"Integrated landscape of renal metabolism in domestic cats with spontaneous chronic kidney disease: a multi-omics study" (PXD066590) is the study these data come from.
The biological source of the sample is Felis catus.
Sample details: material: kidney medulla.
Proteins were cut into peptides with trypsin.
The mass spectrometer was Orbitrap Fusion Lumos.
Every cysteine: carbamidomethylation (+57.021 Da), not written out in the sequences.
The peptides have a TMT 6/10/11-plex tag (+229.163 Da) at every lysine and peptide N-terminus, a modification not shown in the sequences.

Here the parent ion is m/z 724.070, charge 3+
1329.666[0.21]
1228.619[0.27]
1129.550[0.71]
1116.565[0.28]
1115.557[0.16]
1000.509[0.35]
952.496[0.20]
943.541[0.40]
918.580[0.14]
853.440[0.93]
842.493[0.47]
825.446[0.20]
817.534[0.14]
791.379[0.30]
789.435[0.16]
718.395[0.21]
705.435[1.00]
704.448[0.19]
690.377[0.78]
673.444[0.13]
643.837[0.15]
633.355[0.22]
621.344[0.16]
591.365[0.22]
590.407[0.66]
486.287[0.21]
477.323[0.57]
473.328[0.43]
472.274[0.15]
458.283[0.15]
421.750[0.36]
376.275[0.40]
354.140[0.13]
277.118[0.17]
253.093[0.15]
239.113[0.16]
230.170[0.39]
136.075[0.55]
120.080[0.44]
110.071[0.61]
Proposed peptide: LDYPAYYHTLITNK [98%]
PTMs: only the fixed ones; Chemical formula: C97[13C]8H158N20[15N]2O27; Explained intensity: 27%; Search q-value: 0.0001; From protein: Glycine N-acyltransferase-like protein (GLYAT, A0ABI7YFY7); Position in protein: 256-269; Protein's organism: Felis catus; Observed mass: 2169.188 Da; Order taken from the database: L1-D2, T12-N13
Assignments: y(1) at 376.275, y(3) at 591.365, y(4) at 704.448, y(5) at 817.534, y(6) at 918.580, b(2) at 458.283, b(3) at 621.344, b(4) at 718.395, b(5) at 789.435, b(6) at 952.496, b(7) at 1115.557, imm. H at 110.071, imm. Y at 136.075, intact tag at 230.170